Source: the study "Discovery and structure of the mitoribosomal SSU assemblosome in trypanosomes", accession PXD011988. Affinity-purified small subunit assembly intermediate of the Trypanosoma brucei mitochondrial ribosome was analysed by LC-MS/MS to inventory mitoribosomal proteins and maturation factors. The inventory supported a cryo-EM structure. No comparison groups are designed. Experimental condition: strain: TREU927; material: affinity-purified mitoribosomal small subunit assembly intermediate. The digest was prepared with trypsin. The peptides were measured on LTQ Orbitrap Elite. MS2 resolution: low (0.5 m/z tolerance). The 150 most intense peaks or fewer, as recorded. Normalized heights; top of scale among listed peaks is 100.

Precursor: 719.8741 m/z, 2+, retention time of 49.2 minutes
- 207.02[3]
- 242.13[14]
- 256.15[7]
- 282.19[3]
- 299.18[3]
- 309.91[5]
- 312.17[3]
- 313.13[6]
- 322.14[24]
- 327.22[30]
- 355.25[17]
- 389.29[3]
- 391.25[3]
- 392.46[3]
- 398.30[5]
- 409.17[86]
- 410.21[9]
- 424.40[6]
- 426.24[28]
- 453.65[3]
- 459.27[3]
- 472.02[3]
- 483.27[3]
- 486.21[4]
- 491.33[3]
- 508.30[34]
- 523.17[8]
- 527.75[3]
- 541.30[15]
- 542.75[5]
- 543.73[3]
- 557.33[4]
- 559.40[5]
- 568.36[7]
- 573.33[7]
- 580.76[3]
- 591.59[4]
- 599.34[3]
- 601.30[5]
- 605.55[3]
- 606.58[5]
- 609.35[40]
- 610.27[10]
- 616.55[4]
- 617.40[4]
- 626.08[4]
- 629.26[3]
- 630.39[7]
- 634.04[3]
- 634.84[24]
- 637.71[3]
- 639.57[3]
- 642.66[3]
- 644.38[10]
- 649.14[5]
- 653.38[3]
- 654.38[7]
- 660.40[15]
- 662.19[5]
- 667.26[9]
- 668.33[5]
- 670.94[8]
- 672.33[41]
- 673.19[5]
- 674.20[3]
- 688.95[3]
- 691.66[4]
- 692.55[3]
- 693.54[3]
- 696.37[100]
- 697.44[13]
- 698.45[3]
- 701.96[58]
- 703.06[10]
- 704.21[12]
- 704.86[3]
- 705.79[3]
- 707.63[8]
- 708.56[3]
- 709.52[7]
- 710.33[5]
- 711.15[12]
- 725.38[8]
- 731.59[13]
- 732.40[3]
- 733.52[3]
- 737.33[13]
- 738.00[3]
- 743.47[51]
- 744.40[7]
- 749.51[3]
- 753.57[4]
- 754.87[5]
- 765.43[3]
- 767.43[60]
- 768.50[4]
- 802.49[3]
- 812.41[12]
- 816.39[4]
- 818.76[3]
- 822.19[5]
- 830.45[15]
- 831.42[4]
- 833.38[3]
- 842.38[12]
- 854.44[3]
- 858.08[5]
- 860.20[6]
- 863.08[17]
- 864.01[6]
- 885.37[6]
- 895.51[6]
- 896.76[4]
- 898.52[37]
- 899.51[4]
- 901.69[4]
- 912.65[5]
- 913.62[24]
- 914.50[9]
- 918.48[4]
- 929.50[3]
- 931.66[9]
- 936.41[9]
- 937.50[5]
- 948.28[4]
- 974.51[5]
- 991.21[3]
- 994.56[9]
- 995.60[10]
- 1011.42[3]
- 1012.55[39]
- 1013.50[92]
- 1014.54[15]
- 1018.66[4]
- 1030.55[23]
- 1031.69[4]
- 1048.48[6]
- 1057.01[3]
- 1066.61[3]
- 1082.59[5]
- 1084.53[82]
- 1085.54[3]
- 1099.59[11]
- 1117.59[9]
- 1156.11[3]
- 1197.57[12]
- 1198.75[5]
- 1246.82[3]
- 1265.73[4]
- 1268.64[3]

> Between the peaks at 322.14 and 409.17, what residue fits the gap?
Gap of 87.03 observed, consistent with residue mass 87.03 for serine (S).

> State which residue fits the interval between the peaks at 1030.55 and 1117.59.
A residue mass of 87.03, that of serine (S), matches the observed gap of 87.04.

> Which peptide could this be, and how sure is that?
- VAALADMASTVSFR: confident, 99%

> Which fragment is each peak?
b_3	242.13
y_2	322.14
a_4	327.22
b_4	355.25
y_3-H2O	391.25
a_5	398.30
y_3	409.17
y_3 iso1	410.21
b_5	426.24
y_4	508.30
b_6	541.30
y_5	609.35
y_5 iso1	610.27
y_12²⁺	634.84
a_7	644.38
b_7-H2O	654.38
b_7	672.33
b_7 iso1	673.19
y_6	696.37
y_6 iso1	697.44
parent-H2O²⁺	711.15
b_8-H2O	725.38
b_8	743.47
b_8 iso1	744.40
y_7	767.43
y_7 iso1	768.50
b_9-H2O	812.41
b_9	830.45
b_9 iso1	831.42
y_8	898.52
y_8 iso1	899.51
b_11-H2O	1012.55
y_9	1013.50
y_9 iso1	1014.54
b_11	1030.55
b_11 iso1	1031.69
y_10	1084.53
y_10 iso1	1085.54
b_12-H2O	1099.59
b_12	1117.59
y_11	1197.57
y_11 iso1	1198.75
y_12	1268.64

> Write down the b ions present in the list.
b3, b4, b5, b6, b7, b8, b9, b11 and b12.

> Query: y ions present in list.
y2, y3, y4, y5, y6, y7, y8, y9, y10, y11 and y12.